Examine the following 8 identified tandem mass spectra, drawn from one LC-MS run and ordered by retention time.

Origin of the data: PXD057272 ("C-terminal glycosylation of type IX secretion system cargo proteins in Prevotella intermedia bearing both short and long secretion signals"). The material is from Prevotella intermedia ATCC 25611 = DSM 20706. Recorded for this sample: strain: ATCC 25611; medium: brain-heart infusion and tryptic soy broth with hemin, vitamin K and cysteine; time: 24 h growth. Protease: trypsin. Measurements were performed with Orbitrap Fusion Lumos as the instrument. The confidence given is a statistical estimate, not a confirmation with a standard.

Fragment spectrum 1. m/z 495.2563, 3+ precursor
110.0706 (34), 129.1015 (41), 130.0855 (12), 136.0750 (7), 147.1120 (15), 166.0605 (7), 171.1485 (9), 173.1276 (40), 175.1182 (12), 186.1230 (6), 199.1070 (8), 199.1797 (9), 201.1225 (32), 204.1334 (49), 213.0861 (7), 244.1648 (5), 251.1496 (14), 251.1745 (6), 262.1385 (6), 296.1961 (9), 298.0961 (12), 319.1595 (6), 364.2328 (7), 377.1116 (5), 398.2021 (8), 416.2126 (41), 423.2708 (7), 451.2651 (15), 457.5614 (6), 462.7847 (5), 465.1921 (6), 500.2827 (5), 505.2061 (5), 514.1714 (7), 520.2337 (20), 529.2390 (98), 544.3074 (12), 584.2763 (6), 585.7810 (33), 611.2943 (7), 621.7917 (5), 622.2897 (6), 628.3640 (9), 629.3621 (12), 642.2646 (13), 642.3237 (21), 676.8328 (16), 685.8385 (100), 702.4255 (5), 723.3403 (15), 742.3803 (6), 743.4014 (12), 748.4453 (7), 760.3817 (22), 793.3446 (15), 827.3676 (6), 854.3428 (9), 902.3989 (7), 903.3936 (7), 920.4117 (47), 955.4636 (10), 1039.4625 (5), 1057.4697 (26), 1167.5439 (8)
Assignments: 147.1120 y1, 204.1334 y2, 319.1595 y3, 416.2126 y4, 544.3074 y5, 760.3817 y7, 920.4117 y8, 1057.4697 y9, 529.2390 y9²⁺, 585.7810 y10²⁺, 642.3237 y11²⁺, 685.8385 y12²⁺, 457.5614 y12³⁺, 201.1225 b2, 129.1015 y1-H2O, 130.0855 y1-NH3, 186.1230 y2-H2O, 398.2021 y4-H2O, 902.3989 y8-H2O, 903.3936 y8-NH3, 1039.4625 y9-H2O, 520.2337 y9-H2O²⁺, 676.8328 y12-H2O²⁺, 296.1961 b3-H2O, 173.1276 a2, 742.3803 precursor²⁺, 213.0861 PD internal, 251.1496 IH internal, 298.0961 HC(cam) internal, 364.2328 LIH internal, 377.1116 C(cam)SE internal, 451.2651 SLIH internal, 505.2061 C(cam)SEK internal, 514.1714 HC(cam)SE internal, 110.0706 immonium H
Proposed sequence: ISLIHC(cam)SEKPDGK
Reliability: almost certain, 99%
Theoretical neutral mass: 1482.7501 Da

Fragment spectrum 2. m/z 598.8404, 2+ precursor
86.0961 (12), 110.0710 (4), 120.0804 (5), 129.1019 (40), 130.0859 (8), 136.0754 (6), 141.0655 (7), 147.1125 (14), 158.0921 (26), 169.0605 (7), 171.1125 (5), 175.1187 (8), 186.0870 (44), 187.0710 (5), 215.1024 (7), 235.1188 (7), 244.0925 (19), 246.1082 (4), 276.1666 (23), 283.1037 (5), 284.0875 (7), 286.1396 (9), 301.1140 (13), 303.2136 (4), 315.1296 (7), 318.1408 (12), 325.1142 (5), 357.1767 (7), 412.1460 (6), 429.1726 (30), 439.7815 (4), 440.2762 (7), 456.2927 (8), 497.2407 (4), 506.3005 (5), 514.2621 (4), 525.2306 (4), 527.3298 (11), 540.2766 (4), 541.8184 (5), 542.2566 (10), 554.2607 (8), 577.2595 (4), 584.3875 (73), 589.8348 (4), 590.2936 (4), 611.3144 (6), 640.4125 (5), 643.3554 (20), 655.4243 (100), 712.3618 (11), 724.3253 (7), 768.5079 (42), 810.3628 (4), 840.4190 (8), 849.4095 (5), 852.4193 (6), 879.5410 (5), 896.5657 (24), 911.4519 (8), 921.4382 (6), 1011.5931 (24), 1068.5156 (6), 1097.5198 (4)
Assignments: 147.1125 y1, 303.2136 y2, 584.3875 y5, 655.4243 y6, 768.5079 y7, 896.5657 y8, 1011.5931 y9, 506.3005 y9²⁺, 541.8184 y10²⁺, 186.0870 b2, 301.1140 b3, 429.1726 b4, 542.2566 b5, 129.1019 y1-H2O, 130.0859 y1-NH3, 879.5410 y8-NH3, 440.2762 y8-NH3²⁺, 169.0605 b2-NH3, 283.1037 b3-H2O, 284.0875 b3-NH3, 412.1460 b4-NH3, 525.2306 b5-NH3, 158.0921 a2, 514.2621 a5, 589.8348 precursor-H2O²⁺, 187.0710 AD internal, 244.0925 DQ internal, 315.1296 ADQ internal, 86.0961 immonium L/I
Proposed sequence: NADQIAPALRK
Reliability: almost certain, 99%
Theoretical neutral mass: 1195.6673 Da
Likely co-fragmented peptide: VDAAQTATYTR/2 at m/z 598.80, with 175.1187 y1, 215.1024 b2, 276.1666 y2, 286.1396 b3, 357.1767 b4, 540.2766 y4, 611.3144 y5, 712.3618 y6, 840.4190 y7, 911.4519 y8, 1097.5198 y10

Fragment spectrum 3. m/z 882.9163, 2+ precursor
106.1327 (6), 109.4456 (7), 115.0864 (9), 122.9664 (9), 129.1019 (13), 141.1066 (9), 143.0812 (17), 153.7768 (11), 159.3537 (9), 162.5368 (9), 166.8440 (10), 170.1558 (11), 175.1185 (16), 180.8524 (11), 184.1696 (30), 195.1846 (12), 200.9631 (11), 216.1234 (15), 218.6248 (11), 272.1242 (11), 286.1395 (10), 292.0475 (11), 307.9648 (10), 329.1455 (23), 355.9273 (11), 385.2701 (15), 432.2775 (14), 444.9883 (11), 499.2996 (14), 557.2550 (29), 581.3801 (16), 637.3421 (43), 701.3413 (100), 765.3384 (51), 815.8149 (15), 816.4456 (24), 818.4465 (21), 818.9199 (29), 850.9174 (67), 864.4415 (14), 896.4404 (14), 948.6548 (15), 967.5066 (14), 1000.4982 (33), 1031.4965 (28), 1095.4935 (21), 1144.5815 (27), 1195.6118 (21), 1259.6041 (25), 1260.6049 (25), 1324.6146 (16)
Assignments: 175.1185 y1, 765.3384 y6, 1095.4935 y9, 143.0812 b2, 272.1242 b3, 329.1455 b4, 557.2550 b6, 1000.4982 b10, 701.3413 y6-CH4SO, 1031.4965 y9-CH4SO, 1144.5815 y10-CH4SO, 1259.6041 y11-CH4SO, 115.0864 a2, 850.9174 precursor-CH4SO²⁺, 286.1395 GID internal, 1260.6049 y11-CH4SO 13C
Proposed sequence: AAEGIDLSKDPM(ox)AM(ox)QR
Reliability: highly likely, 90%
Theoretical neutral mass: 1763.8182 Da

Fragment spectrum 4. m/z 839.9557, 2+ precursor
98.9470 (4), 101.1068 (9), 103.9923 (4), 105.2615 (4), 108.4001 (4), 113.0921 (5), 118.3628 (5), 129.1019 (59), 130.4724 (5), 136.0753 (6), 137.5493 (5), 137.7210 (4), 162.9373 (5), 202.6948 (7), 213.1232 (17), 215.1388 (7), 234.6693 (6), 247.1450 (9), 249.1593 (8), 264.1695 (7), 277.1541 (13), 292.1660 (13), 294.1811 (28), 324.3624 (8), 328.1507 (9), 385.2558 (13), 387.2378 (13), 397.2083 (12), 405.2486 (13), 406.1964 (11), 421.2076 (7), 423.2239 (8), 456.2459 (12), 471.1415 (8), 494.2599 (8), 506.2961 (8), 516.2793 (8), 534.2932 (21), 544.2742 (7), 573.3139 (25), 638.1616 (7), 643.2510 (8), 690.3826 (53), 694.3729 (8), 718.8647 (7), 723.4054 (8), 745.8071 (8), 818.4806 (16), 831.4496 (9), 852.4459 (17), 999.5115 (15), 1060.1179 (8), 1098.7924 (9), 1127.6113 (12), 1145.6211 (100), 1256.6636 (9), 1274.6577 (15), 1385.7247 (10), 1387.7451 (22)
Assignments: 294.1811 y2, 423.2239 y3, 494.2599 y4, 690.3826 y6, 818.4806 y7, 1145.6211 y10, 573.3139 y10²⁺, 1274.6577 y11, 1387.7451 y12, 694.3729 y12²⁺, 292.1660 b2, 405.2486 b3, 534.2932 b4, 1385.7247 b12, 129.1019 y1-H2O, 277.1541 y2-NH3, 406.1964 y3-NH3, 1127.6113 y10-H2O, 387.2378 b3-H2O, 516.2793 b4-H2O, 101.1068 a1, 264.1695 a2, 506.2961 a4, 831.4496 precursor-NH3²⁺, 328.1507 EPT internal, 397.2083 PVAE internal, 456.2459 PTEK internal, 544.2742 PVAEF internal, 136.0753 immonium Y
Proposed sequence: KYLEPTEKPVAEFK
Reliability: almost certain, 99%
Theoretical neutral mass: 1677.8978 Da

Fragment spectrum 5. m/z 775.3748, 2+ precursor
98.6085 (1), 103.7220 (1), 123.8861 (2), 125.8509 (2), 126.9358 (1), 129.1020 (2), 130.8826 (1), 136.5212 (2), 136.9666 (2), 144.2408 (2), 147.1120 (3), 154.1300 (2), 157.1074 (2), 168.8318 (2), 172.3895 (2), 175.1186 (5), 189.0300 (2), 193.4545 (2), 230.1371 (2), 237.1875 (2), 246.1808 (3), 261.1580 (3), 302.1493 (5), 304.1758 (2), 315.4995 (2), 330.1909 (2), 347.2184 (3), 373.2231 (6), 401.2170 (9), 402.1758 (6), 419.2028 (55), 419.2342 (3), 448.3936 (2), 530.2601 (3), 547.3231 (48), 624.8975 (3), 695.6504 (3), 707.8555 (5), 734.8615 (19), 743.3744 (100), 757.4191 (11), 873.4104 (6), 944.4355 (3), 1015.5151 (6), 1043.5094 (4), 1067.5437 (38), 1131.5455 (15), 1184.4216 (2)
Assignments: 175.1186 y1, 1131.5455 y10, 304.1758 b2, 419.2028 b3, 873.4104 b7, 944.4355 b8, 1043.5094 b9, 157.1074 y1-H2O, 1067.5437 y10-CH4SO, 402.1758 b3-NH3, 1015.5151 a9, 743.3744 precursor-CH4SO²⁺
Proposed sequence: RFDPEVEAVM(ox)NAR
Reliability: almost certain, 99%
Theoretical neutral mass: 1548.7355 Da

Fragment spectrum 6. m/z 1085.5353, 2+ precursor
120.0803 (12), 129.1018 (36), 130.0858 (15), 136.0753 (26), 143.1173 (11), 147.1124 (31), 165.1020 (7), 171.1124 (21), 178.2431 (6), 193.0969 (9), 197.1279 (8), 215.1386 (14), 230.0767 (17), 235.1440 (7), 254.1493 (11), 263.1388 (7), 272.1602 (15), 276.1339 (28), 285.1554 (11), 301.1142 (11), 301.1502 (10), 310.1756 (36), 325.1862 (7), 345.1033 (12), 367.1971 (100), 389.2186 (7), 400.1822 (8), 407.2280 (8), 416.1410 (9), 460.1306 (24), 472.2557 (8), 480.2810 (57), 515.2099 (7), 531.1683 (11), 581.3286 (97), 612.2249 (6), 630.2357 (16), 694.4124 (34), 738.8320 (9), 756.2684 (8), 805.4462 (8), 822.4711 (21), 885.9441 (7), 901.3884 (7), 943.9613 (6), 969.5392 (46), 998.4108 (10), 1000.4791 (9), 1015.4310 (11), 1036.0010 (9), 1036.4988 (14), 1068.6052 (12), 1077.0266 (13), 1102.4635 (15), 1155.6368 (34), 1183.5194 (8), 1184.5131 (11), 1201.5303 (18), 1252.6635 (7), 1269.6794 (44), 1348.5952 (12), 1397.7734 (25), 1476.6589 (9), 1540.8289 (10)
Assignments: 147.1124 y1, 310.1756 y2, 367.1971 y3, 480.2810 y4, 581.3286 y5, 694.4124 y6, 822.4711 y7, 969.5392 y8, 1068.6052 y9, 1155.6368 y10, 1269.6794 y11, 1397.7734 y12, 901.3884 b8, 1015.4310 b9, 1102.4635 b10, 1201.5303 b11, 1348.5952 b12, 1476.6589 b13, 738.8320 b13²⁺, 129.1018 y1-H2O, 130.0858 y1-NH3, 805.4462 y7-NH3, 1252.6635 y11-NH3, 756.2684 b7-NH3, 998.4108 b9-NH3, 1183.5194 b11-H2O, 1184.5131 b11-NH3, 272.1602 a3, 1077.0266 precursor-NH3²⁺, 143.1173 LG-CO internal, 171.1124 LG internal, 197.1279 IT-H2O internal, 215.1386 IT internal, 276.1339 FQ internal, 301.1502 NSV internal, 389.2186 FQI internal, 120.0803 immonium F, 136.0753 immonium Y
Proposed sequence: IADDDDQKNSVFQITLGYK
Reliability: almost certain, 99%
Theoretical neutral mass: 2169.0590 Da

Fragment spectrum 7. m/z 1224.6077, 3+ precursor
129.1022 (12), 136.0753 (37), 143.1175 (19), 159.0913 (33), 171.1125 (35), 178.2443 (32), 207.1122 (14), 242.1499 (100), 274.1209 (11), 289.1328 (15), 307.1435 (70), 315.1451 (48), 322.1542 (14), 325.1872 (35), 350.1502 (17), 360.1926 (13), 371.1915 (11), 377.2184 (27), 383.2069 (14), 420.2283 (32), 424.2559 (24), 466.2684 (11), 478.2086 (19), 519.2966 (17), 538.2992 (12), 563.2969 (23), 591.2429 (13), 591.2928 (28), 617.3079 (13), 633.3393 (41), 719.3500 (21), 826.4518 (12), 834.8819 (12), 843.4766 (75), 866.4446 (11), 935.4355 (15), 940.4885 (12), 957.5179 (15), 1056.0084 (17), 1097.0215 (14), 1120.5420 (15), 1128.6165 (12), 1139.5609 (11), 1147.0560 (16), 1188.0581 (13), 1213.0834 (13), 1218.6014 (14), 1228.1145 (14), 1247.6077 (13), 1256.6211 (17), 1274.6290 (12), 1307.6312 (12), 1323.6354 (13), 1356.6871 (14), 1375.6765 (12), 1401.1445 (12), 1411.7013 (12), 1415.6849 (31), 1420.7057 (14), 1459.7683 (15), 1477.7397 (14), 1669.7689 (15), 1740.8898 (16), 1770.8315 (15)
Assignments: 307.1435 y2, 420.2283 y3, 519.2966 y4, 633.3393 y5, 843.4766 y7, 957.5179 y8, 1459.7683 y14, 1740.8898 y17, 1420.7057 y27²⁺, 171.1125 b2, 242.1499 b3, 591.2928 b5, 719.3500 b6, 129.1022 y1-H2O, 289.1328 y2-H2O, 826.4518 y7-NH3, 940.4885 y8-NH3, 1247.6077 y24-NH3²⁺, 1411.7013 b13-H2O, 143.1175 a2, 563.2969 a5, 274.1209 LC(cam) internal, 315.1451 WQ internal, 322.1542 YW-CO internal, 325.1872 NPI internal, 350.1502 YW internal, 371.1915 QIE internal, 424.2559 PINV internal, 478.2086 YWQ internal, 136.0753 immonium Y, 159.0913 immonium W
Proposed sequence: GLAYWQIEVTGPNHDLHSGHFGGAVANPINVLC(cam)K
Reliability: highly likely, 90%
Theoretical neutral mass: 3670.8103 Da

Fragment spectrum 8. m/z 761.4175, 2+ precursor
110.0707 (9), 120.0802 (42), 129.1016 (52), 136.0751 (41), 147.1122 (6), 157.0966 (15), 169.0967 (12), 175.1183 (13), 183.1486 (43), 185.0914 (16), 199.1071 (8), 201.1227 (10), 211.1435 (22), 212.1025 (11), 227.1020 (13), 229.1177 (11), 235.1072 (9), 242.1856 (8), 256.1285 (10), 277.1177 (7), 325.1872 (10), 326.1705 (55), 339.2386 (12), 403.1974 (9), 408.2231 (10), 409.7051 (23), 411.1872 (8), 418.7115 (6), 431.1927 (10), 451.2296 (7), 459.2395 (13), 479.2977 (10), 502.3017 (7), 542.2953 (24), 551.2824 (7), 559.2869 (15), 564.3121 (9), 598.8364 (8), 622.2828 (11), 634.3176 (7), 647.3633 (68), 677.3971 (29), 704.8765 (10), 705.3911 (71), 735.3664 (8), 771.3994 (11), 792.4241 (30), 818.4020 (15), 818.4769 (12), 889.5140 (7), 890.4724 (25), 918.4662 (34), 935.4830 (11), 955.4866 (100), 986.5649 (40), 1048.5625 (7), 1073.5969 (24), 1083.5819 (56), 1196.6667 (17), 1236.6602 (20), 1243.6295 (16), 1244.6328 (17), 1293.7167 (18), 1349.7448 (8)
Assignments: 175.1183 y1, 451.2296 y3, 564.3121 y4, 677.3971 y5, 792.4241 y6, 955.4866 y7, 1083.5819 y8, 542.2953 y8²⁺, 1196.6667 y9, 598.8364 y9²⁺, 1293.7167 y10, 647.3633 y10²⁺, 704.8765 y11²⁺, 229.1177 b2, 326.1705 b3, 201.1227 a2, 183.1486 PL-CO internal, 211.1435 PL internal, 242.1856 LK internal, 277.1177 FE internal, 339.2386 PLK internal, 502.3017 PLKY internal, 120.0802 immonium F, 136.0751 immonium Y
Proposed sequence: IDPLKYDLLFER
Reliability: almost certain, 99%
Theoretical neutral mass: 1520.8239 Da